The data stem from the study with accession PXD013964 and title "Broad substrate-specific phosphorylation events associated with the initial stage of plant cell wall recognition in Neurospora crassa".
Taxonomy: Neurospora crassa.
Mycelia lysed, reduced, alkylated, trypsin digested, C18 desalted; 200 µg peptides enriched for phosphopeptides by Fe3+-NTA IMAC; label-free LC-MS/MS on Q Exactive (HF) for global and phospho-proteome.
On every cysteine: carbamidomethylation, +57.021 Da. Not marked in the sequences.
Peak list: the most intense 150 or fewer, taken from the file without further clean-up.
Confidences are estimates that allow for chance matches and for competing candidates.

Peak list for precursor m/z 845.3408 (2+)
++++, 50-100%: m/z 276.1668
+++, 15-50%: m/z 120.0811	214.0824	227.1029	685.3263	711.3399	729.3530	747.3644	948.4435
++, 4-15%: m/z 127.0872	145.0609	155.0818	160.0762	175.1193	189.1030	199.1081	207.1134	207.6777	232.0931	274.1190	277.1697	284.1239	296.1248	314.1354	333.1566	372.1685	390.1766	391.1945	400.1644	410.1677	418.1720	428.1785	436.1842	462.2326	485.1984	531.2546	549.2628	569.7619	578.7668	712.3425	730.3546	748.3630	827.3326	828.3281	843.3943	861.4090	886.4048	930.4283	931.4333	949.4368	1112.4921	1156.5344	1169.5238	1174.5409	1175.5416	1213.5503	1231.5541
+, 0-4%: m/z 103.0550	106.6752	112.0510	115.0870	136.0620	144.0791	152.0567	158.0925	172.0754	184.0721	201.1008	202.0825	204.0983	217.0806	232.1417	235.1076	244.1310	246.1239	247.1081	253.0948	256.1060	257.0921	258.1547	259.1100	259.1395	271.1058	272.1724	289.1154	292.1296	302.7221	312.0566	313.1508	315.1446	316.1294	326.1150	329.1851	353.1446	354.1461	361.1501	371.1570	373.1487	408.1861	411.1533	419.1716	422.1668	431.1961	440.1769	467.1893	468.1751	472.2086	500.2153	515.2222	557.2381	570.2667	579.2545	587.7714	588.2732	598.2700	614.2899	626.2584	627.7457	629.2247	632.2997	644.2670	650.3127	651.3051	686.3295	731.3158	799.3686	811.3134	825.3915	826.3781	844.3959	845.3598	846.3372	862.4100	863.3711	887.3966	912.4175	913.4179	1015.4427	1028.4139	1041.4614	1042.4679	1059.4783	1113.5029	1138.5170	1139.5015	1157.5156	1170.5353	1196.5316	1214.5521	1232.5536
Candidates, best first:
* SGS[Phospho]FGPESNPTSADTR [70%]
* SGSFGPES[Phospho]NPTSADTR [25%]
Too few site-determining ions to place the modification firmly.
Observed mass: 1688.667 Da
Fragment assignments (top candidate): 276.17 = y2 | 747.36 = y7 | 120.08 = imm. F | 729.35 = y7-18 | 227.10 = int. PE | 948.44 = y9 | 214.08 = b3-98 | 418.17 = b5-98 | 284.12 = int. GPE | 1174.54 = y11 | 175.12 = y1 | 155.08 = int. GP | 1231.55 = y12 | 199.11 = int. PT | 145.06 = b2 | 277.17 = y2 M+1 | 391.19 = y3 | 748.36 = y7 M+1 | 314.14 = int. PES | 730.35 = y7-18 M+1 | 930.43 = y9-18 | 462.23 = y4 | 428.18 = int. PESN | 861.41 = y8 | 1156.53 = y11-18 | 843.39 = y8-18 | 1175.54 = y11 M+1 | 531.25 = y5-18 | 296.12 = int. PES-18 | 127.09 = int. GP-28 | 1213.55 = y12-18 | 578.77 = y11-18^2 | 549.26 = y5 | 949.44 = y9 M+1 | 931.43 = y9-18 M+1 | 1157.52 = y11-17 | 632.30 = y6-18 | 844.40 = y8-18 M+1 | 644.27 = b7-98 | 361.15 = b4-98 | 587.77 = y11^2 | 1232.55 = y12 M+1 | 184.07 = int. SN-18 | 862.41 = y8 M+1 | 371.16 = int. GPES | 588.27 = y11^2 M+1 | 650.31 = y6 | 1059.48 = y10-18 | 259.14 = y2-17 | 472.21 = int. PTSAD | 217.08 = int. ES | 315.14 = int. PES M+1 | 202.08 = int. SN | 313.15 = int. NPT | 258.15 = y2-18 | 431.20 = int. FGPE | 419.17 = b5-98 M+1 | 651.31 = y6 M+1 | 158.09 = y1-17 | 1214.55 = y12-18 M+1 | 312.06 = b3 | 579.25 = y11-17^2 | 515.22 = b6-98